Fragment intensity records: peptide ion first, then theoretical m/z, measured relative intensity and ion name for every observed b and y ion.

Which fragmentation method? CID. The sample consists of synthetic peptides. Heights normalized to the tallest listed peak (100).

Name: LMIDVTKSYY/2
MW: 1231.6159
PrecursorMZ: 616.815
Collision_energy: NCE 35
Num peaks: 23
182.081 37 y1
245.132 35 b2
331.163 1 y5++
345.145 13 y2
358.216 11 b3
401.231 1 b7++
432.177 61 y3
438.211 1 y7++
473.243 15 b4
494.753 20 y8++
526.278 80 b9++
560.271 30 y4
560.273 30 y9++
572.311 45 b5
661.319 61 y5
673.359 12 b6
760.388 25 y6
801.454 14 b7
875.415 54 y7
888.486 24 b8
988.499 100 y8
1051.549 83 b9
1119.539 2 y9

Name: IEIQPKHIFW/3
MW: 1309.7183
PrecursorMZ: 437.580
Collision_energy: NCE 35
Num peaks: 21
205.097 27 y1
243.134 36 b2
352.166 19 y2
355.216 1 b6++
356.218 3 b3
414.232 6 y6++
423.745 7 b7++
465.250 1 y3
478.261 2 y7++
480.287 18 b8++
484.277 5 b4
553.821 100 b9++
581.329 1 b5
599.324 61 y9++
602.309 1 y4
709.424 1 b6
730.404 1 y5
827.456 22 y6
846.483 5 b7
955.515 1 y7
959.567 1 b8

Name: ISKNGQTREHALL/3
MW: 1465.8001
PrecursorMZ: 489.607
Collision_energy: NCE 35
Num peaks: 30
165.113 1 b3++
201.123 1 b2
222.134 1 b4++
227.145 1 y4++
245.186 4 y2
316.223 1 y3
329.218 1 b3
369.716 1 y6++
420.240 1 y7++
443.249 2 b8++
443.261 2 b4
453.282 2 y4
484.270 2 y8++
500.283 1 b5
507.770 1 b9++
512.780 2 y9++
569.802 6 y10++
576.299 17 b10++
582.325 1 y5
611.818 100 b11++
628.341 1 b6
633.849 17 y11++
668.360 34 b12++
677.365 29 y12++
729.389 1 b7
738.426 1 y6
839.473 1 y7
1014.533 1 b9
1024.553 1 y9
1138.596 1 y10

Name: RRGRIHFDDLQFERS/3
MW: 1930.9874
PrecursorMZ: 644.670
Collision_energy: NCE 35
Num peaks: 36
196.100 1 y3++
262.151 9 y2
263.670 3 b4++
313.210 3 b2
320.212 1 b5++
370.231 2 b3
388.741 3 b6++
390.206 1 y6++
391.194 3 y3
462.275 8 b7++
505.233 2 y8++
519.789 100 b8++
526.332 3 b4
538.262 11 y4
577.302 35 b9++
578.767 21 y9++
633.844 35 b10++
647.297 1 y10++
666.321 2 y5
697.874 3 b11++
703.839 1 y11++
771.408 5 b12++
776.475 1 b6
779.405 77 y6
810.400 18 y13++
835.929 16 b13++
888.450 7 y14++
894.432 77 y7
923.543 2 b7
1009.458 4 y8
1038.570 1 b8
1153.597 1 b9
1156.527 3 y9
1293.586 1 y10
1406.670 1 y11
1619.792 1 y13

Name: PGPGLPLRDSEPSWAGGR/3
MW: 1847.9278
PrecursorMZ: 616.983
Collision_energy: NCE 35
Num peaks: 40
175.119 1 y1
232.140 1 y2
252.134 1 b3
289.162 3 y3
309.156 3 b4
317.159 1 y6++
360.199 7 y4
365.685 17 y7++
422.240 18 b5
430.206 1 y8++
452.256 9 b9++
473.723 2 y9++
495.772 3 b10++
519.293 2 b6
531.236 5 y10++
546.278 13 y5
560.293 27 b11++
608.820 8 b12++
609.286 8 y11++
632.377 3 b7
633.310 7 y6
652.336 4 b13++
665.829 2 y12++
714.355 100 y13++
730.363 29 y7
745.375 5 b14++
770.897 9 y14++
780.894 4 b15++
788.478 2 b8
799.408 17 y15++
809.405 6 b16++
847.934 52 y16++
859.406 3 y8
876.445 52 y17++
903.505 1 b9
946.438 4 y9
990.537 2 b10
1061.465 1 y10
1119.579 6 b11
1303.664 1 b13

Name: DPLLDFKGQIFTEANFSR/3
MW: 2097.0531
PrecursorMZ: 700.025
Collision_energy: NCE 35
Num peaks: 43
205.113 1 y3++
213.087 1 b2
262.135 3 y4++
262.151 3 y2
326.171 22 b3
362.175 2 y6++
409.219 7 y3
412.698 7 y7++
415.226 2 b7++
439.255 25 b4
486.233 14 y8++
507.766 7 b9++
523.262 20 y4
542.775 7 y9++
554.282 19 b5
564.308 22 b10++
594.299 35 y5
635.315 14 y11++
637.843 20 b11++
688.366 51 b12++
701.350 1 b6
723.342 27 y6
752.888 21 b13++
772.896 18 y13++
788.406 18 b14++
824.390 49 y7
829.445 7 b7
830.410 100 y14++
845.428 13 b15++
886.952 69 y15++
918.962 12 b16++
943.494 21 y16++
962.478 6 b17++
971.458 37 y8
992.020 4 y17++
1014.525 13 b9
1084.542 4 y9
1127.609 19 b10
1212.601 1 y10
1269.622 4 y11
1274.678 5 b11
1375.726 2 b12
1397.717 1 y12

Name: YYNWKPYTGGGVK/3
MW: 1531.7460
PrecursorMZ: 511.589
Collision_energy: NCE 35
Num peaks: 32
147.113 1 y1
152.105 1 y3++
209.126 1 y5++
246.181 1 y2
259.650 1 y6++
303.203 1 y3
327.134 21 b2
341.182 1 y7++
360.224 1 y4
378.179 3 b5++
389.708 14 y8++
417.246 4 y5
426.706 1 b6++
441.177 6 b3
453.756 7 y9++
518.293 3 y6
546.795 17 y10++
558.761 1 b8++
587.272 1 b9++
603.817 100 y11++
615.783 1 b10++
627.256 4 b4
681.357 2 y7
685.349 28 y12++
693.828 1 b12++
755.351 1 b5
778.409 14 y8
852.404 1 b6
906.504 1 y9
1015.467 1 b7
1116.515 1 b8
1287.579 1 b11

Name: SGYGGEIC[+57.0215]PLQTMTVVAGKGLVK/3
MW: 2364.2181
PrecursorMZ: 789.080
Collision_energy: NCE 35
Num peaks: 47
246.181 1 y2
301.205 1 y6++
308.124 2 b3
359.265 2 y3
365.146 2 b4
386.258 1 y8++
416.287 1 y4
422.167 1 b5
435.792 1 y9++
486.316 1 y10++
544.382 2 y5
551.210 7 b6
601.403 5 y6
602.360 6 y12++
664.294 11 b7
666.389 3 y13++
672.440 4 y7
722.931 5 y14++
771.458 78 y15++
771.509 78 y8
824.324 4 b8
851.473 100 y16++
870.577 2 y9
908.015 70 y17++
921.377 2 b9
971.625 3 y10
972.536 18 y18++
975.477 1 b19++
1001.047 32 y19++
1003.987 2 b20++
1029.558 65 y20++
1034.461 1 b10
1060.529 2 b21++
1102.665 2 y11
1111.090 3 y21++
1139.600 1 y22++
1162.520 1 b11
1203.713 1 y12
1263.567 1 b12
1331.771 1 y13
1394.608 1 b13
1444.856 1 y14
1541.908 1 y15
1594.724 1 b15
1693.792 1 b16
1701.939 1 y16
1815.023 1 y17

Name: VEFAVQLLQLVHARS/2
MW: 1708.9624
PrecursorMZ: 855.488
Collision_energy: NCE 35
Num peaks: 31
262.151 3 y2
333.188 19 y3
376.187 11 b3
405.733 1 y7++
447.224 18 b4
470.247 100 y4
546.292 12 b5
569.315 61 y5
582.846 6 y10++
632.380 10 y11++
667.899 12 y12++
674.351 11 b6
682.399 55 y6
689.398 7 b12++
741.433 49 y13++
787.435 26 b7
802.967 92 b14++
805.954 10 y14++
810.458 89 y7
900.519 23 b8
923.542 82 y8
1028.578 20 b9
1036.626 57 y9
1141.662 40 b10
1164.685 79 y10
1240.730 29 b11
1263.753 19 y11
1334.790 5 y12
1377.789 29 b12
1448.826 13 b13
1481.859 5 y13

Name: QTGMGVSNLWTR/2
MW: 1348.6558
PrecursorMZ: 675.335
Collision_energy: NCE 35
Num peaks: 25
230.114 4 b2
276.167 10 y2
287.135 2 b3
418.175 5 b4
438.240 1 y7++
462.246 28 y3
466.751 1 y8++
475.197 2 b5
532.271 3 y9++
560.782 6 y10++
574.265 5 b6
575.330 13 y4
611.306 3 y11++
661.297 2 b7
689.373 17 y5
775.340 1 b8
776.405 100 y6
875.473 12 y7
888.424 3 b9
932.495 42 y8
1063.535 4 y9
1074.504 2 b10
1120.557 17 y10
1175.551 1 b11
1221.604 1 y11